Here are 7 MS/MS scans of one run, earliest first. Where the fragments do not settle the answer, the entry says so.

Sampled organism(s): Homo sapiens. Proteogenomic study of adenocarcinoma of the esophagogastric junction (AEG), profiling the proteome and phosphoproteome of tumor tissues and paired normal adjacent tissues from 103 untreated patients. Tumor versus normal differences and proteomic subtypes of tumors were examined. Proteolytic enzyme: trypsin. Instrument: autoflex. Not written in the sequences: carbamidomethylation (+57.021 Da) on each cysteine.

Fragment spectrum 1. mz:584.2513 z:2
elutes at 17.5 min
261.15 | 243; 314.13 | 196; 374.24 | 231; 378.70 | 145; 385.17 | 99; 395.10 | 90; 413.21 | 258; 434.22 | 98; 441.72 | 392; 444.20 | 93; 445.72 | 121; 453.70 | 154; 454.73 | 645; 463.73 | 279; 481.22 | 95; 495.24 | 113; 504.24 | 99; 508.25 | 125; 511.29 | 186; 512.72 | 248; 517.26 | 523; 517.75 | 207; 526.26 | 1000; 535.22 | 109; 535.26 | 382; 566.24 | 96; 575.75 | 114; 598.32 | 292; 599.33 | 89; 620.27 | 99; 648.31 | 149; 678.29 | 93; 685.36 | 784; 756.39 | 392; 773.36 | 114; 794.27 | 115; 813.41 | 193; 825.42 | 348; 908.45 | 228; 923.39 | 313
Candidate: (ac)-TTS(ph)ASSHLNK
P(correct): 0.99
Molecular formula: C44H75N14O21P | Protein match: Glutamine synthetase (GLUL, P15104) | Position in protein: 2-11 | Species: Homo sapiens
Identified fragments:
y2+	261.15
b3-H3PO4+	314.13
y3+	374.24
y7++	378.70
b4-H3PO4+	385.17
y8-H3PO4++	413.21
y9-H3PO4++	463.73
y4+	511.29
y9++	512.72
parent-H3PO4++	535.26
parent-NH3++	575.75
y5+	598.32
y6+	685.36
y7+	756.39
b7+	794.27
y8-H3PO4+	825.42
y8+	923.39

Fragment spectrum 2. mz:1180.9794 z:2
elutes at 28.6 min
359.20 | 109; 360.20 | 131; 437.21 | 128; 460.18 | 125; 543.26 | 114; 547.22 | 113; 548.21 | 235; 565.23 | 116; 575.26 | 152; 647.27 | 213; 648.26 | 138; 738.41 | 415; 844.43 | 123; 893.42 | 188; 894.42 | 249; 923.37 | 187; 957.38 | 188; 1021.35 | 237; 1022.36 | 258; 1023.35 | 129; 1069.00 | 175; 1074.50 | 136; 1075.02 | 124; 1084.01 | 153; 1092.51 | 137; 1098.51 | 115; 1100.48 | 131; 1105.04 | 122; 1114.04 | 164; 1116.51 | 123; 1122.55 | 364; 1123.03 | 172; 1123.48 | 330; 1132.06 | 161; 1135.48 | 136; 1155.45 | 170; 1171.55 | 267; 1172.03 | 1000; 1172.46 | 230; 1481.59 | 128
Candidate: SQSFNTDTTTSGISSM(ox)SSS(ph)PSR
P(correct): 0.35
Could also be: SQSFNTDTTTSGISSM(ox)S(ph)SSPSR, 0.10; SQSFNTDTTTSGISSM(ox)SS(ph)SPSR, 0.10
These differ only in where the modification sits.
Identified fragments, assuming the first:
y3+	359.20
b5-NH3+	547.22
b6-H2O+	647.27
b6-NH3+	648.26
y9-H3PO4+	923.37
y9+	1021.35
parent-NH3++	1172.46

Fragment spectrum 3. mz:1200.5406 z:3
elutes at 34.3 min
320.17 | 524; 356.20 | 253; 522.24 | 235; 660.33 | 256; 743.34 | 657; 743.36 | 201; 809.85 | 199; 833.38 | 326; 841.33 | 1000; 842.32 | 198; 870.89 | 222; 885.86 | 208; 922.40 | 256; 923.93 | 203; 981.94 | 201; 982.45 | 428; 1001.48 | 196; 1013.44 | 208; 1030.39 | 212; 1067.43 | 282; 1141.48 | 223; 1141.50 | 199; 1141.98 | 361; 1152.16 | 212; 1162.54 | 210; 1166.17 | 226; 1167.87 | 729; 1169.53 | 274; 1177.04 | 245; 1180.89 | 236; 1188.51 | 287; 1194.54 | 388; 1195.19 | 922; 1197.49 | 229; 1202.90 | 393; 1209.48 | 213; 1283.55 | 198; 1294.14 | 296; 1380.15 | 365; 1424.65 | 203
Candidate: YRPENT(ph)PEPVSTSVSHYGAEPTTVSPCPSSSAK
P(correct): 0.55
Identified fragments:
b2+	320.17
b6-H3PO4+	743.36
y8+	833.38
b6+	841.33
b16-H2O++	922.40
y19++	981.94
y19++ isotope	982.45
y10-H2O+	1001.48
b8+	1067.43
b20++	1141.50
parent-H3PO4+++	1167.87
parent-H2O+++	1194.54
y27++	1380.15

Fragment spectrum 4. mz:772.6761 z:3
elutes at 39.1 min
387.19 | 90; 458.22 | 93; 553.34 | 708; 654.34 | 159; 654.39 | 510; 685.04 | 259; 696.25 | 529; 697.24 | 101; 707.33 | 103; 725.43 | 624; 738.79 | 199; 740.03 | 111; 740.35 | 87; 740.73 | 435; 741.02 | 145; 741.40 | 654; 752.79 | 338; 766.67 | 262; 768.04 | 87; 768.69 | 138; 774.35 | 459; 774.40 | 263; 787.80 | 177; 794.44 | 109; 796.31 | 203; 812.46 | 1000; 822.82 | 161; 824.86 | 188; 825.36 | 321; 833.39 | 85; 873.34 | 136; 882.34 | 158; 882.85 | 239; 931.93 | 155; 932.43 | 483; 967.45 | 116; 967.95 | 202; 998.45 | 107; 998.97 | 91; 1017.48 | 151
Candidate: YGTMAEGRS(ph)EDNLSATPPALR
P(correct): 0.85
Molecular formula: C93H151N28O37PS | Protein match: GTPase IMAP family member 5 (GIMAP5, Q96F15) | Position in protein: 9-29 | Species: Homo sapiens
Identified fragments:
y5+	553.34
y6+	654.39
b12++	696.25
y7+	725.43
parent-H3PO4+++	740.03
b13++	752.79
parent-H2O+++	766.67
b14-NH3++	787.80
y8-H2O+	794.44
b14++	796.31
y8+	812.46
b15-H2O++	822.82
b16-H2O++	873.34
b16++	882.34
b16++ isotope	882.85
y17++	932.43

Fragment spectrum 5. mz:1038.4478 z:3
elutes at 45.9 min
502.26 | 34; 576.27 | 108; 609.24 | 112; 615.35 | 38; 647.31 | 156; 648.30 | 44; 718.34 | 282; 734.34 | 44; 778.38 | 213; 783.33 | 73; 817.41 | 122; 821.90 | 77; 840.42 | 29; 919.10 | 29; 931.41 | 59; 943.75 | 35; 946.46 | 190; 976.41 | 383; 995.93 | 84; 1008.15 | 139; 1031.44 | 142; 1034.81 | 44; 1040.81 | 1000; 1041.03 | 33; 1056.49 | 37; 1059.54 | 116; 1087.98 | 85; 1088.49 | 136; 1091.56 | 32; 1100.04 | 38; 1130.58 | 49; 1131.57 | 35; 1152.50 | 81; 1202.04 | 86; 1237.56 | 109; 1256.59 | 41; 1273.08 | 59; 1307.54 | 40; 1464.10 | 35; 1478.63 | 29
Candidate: SVPAFLQDESDDRETDT(ph)ASESSYQLSR
P(correct): 0.15
Could also be: SVPAFLQDES(ph)DDRETDTASESSYQLSR, 0.15; SVPAFLQDESDDRET(ph)DTASESSYQLSR, 0.10; SVPAFLQDESDDRETDTASESS(ph)YQLSR, 0.05
These differ only in where the modification sits.
Identified fragments, assuming the first:
b5+	502.26
b6+	615.35
y7+	840.42
y25+++	976.41
y9+	1056.49
b20-H3PO4++	1088.49
y25++	1464.10

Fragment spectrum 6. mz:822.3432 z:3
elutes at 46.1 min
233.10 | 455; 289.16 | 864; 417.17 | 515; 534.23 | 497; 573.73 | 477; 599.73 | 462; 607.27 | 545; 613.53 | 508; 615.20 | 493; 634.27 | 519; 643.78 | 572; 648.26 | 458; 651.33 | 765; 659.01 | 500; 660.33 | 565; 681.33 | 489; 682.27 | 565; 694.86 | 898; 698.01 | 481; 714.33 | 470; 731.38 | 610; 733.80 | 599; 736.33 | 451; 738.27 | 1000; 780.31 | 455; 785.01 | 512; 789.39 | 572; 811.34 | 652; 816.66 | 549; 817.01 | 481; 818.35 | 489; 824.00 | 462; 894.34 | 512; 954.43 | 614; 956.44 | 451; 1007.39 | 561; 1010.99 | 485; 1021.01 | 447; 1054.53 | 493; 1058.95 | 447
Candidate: EMDTART(ph)PLSEAEFEEIM(ox)NR
P(correct): 0.35
Could also be: EMDT(ph)ARTPLSEAEFEEIM(ox)NR, 0.10; EMDTARTPLS(ph)EAEFEEIM(ox)NR, 0.10
These differ only in where the modification sits.
Identified fragments, assuming the first:
y2+	289.16
b11-H3PO4++	607.27
parent-NH3+++	816.66
y7+	954.43

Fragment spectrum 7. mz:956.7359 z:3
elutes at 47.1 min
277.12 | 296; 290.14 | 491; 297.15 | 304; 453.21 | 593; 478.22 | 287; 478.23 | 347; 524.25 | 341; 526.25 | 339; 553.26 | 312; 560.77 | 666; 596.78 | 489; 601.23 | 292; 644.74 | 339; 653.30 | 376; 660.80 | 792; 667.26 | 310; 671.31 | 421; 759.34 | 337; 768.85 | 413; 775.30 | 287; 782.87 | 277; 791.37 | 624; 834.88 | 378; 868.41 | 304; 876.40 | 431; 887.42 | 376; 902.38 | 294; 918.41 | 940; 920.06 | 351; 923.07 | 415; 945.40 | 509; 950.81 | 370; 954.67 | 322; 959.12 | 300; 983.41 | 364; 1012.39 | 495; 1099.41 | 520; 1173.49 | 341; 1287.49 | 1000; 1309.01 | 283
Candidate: SHTVTTTASSFAENFSTSSS(ph)SFAYDR
P(correct): 0.40
Could also be: SHTVTTTASSFAENFSTSSSS(ph)FAYDR, 0.25; SHTVTTTASSFAENFSTSS(ph)SSFAYDR, 0.15
These differ only in where the modification sits.
Protein match: CKLF-like MARVEL transmembrane domain-containing protein 8 (CMTM8, Q8IZV2) | Position in protein: 9-34 | Species: Homo sapiens
Identified fragments, assuming the first:
y3+	453.21
b10-H2O++	478.23
y4+	524.25
b11++	560.77
y5-H2O+	653.30
b13++	660.80
y5+	671.31
b15++	791.37
b16++	834.88
b9-H2O+	868.41
b17-H2O++	876.40
y8+	1012.39
y9+	1099.41
y11+	1287.49